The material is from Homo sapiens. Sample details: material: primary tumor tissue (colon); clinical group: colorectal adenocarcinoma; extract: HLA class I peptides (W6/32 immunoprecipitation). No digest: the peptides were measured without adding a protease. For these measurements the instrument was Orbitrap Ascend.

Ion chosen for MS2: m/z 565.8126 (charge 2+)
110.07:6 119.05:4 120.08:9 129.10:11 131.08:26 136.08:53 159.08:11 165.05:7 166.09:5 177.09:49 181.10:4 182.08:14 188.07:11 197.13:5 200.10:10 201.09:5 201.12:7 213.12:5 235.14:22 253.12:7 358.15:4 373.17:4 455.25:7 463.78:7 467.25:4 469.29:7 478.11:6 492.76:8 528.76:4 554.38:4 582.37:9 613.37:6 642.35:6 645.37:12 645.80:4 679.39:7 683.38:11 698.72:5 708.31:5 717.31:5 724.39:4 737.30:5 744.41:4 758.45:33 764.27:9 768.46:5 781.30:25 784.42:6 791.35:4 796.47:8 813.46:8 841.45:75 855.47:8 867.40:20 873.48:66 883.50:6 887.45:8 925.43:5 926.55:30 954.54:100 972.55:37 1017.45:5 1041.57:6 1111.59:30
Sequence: SAVDIRAGAISA, 0.99
Mods: none; Formula: C47H83N15O17; Monoisotopic mass: 1129.6091 Da; Precursor error: +1.3 ppm; Intensity explained: 54%; Cleavages seen: 8 of 11; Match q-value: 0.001; Neutral mass: 1129.611 Da; Stretches of unproven order: S1-A2, A7-A9
Identified fragments:
110.07 6 unknown
119.05 4 unknown
120.08 9 unknown
129.10 11 unknown
131.08 26 a2
136.08 53 unknown
159.08 11 b2
165.05 7 unknown
166.09 5 unknown
177.09 49 y2
181.10 4 unknown
182.08 14 unknown
188.07 11 unknown
197.13 5 unknown
200.10 10 internal-AGA
201.09 5 unknown
201.12 7 internal-IS
213.12 5 unknown
235.14 22 unknown
253.12 7 unknown
358.15 4 unknown
373.17 4 b4
455.25 7 unknown
463.78 7 unknown
467.25 4 unknown
469.29 7 unknown
478.11 6 unknown
492.76 8 unknown
528.76 4 unknown
554.38 4 unknown
582.37 9 unknown
613.37 6 unknown
642.35 6 b6
645.37 12 y7
645.80 4 unknown
679.39 7 unknown
683.38 11 unknown
698.72 5 unknown
708.31 5 unknown
717.31 5 unknown
724.39 4 unknown
737.30 5 unknown
744.41 4 unknown
758.45 33 y8
764.27 9 unknown
768.46 5 unknown
781.30 25 unknown
784.42 6 unknown
791.35 4 unknown
796.47 8 unknown
813.46 8 a9
841.45 75 b9
855.47 8 y9-H2O
867.40 20 unknown
873.48 66 y9
883.50 6 unknown
887.45 8 unknown
925.43 5 unknown
926.55 30 a10
954.54 100 b10
972.55 37 y10
1017.45 5 unknown
1041.57 6 b11
1111.59 30 unknown